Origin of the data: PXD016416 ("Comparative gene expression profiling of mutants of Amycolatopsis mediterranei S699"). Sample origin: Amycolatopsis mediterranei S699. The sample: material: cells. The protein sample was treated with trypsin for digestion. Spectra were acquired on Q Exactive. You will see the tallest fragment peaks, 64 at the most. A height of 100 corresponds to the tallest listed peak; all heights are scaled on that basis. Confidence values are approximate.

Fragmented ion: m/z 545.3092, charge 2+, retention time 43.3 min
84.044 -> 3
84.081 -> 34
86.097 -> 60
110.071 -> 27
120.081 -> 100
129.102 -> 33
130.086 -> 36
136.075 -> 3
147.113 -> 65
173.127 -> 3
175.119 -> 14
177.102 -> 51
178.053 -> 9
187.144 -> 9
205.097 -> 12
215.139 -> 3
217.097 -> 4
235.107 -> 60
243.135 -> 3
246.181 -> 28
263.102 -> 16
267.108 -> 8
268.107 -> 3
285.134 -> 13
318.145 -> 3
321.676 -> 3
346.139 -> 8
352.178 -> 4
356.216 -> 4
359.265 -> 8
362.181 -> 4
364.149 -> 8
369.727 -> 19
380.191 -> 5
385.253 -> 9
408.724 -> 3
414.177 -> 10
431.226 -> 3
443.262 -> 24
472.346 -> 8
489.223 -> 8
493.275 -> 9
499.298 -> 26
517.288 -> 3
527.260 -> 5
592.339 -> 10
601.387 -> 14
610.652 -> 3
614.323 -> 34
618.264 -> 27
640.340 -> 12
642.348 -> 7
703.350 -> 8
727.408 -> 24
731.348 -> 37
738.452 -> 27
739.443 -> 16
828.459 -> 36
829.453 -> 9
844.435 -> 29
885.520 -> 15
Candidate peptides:
- GFFHEILVK	very high
Modified residues: none
Share of listed intensity explained: 68%
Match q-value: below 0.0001
From protein: Fe-S cluster assembly protein SufD (RAM_14385, A0A9R0NVL4)
Residues: 359-367
Protein's organism: Amycolatopsis mediterranei
Neutral mass: 1088.604 Da
Order not shown by the fragments: G1-F2
Ions assigned:
84.044 -> 3 [immonium E-H2O]
84.081 -> 34 [immonium K-NH3]
86.097 -> 60 [immonium L/I]
110.071 -> 27 [immonium H]
120.081 -> 100 [immonium F]
129.102 -> 33 [y1-H2O]
130.086 -> 36 [y1-NH3]
136.075 -> 3 [none]
147.113 -> 65 [y1]
173.127 -> 3 [none]
175.119 -> 14 [none]
177.102 -> 51 [a2]
178.053 -> 9 [none]
187.144 -> 9 [none]
205.097 -> 12 [b2]
215.139 -> 3 [EI-CO internal]
217.097 -> 4 [none]
235.107 -> 60 [none]
243.135 -> 3 [EI internal]
246.181 -> 28 [y2]
263.102 -> 16 [none]
267.108 -> 8 [HE internal]
268.107 -> 3 [none]
285.134 -> 13 [FH internal]
318.145 -> 3 [none]
321.676 -> 3 [none]
346.139 -> 8 [none]
352.178 -> 4 [none]
356.216 -> 4 [EIL internal]
359.265 -> 8 [y3]
362.181 -> 4 [HEI-H2O internal]
364.149 -> 8 [none]
369.727 -> 19 [y6^2]
380.191 -> 5 [HEI internal]
385.253 -> 9 [none]
408.724 -> 3 [none]
414.177 -> 10 [FHE internal]
431.226 -> 3 [none]
443.262 -> 24 [y7^2]
472.346 -> 8 [y4]
489.223 -> 8 [b4]
493.275 -> 9 [HEIL internal]
499.298 -> 26 [none]
517.288 -> 3 [none]
527.260 -> 5 [FHEI internal]
592.339 -> 10 [none]
601.387 -> 14 [y5]
610.652 -> 3 [none]
614.323 -> 34 [none]
618.264 -> 27 [b5]
640.340 -> 12 [none]
642.348 -> 7 [none]
703.350 -> 8 [a6]
727.408 -> 24 [none]
731.348 -> 37 [b6]
738.452 -> 27 [y6]
739.443 -> 16 [none]
828.459 -> 36 [none]
829.453 -> 9 [none]
844.435 -> 29 [b7]
885.520 -> 15 [y7]
Apparently also in the isolation window: DFTLDNPIR, charge 2, m/z 545.78; its peaks: y1 175.12 | b2 263.10 | b3 364.15 | y3 385.25 | y4 499.30 | y5 614.32 | y6 727.41 | y7 828.46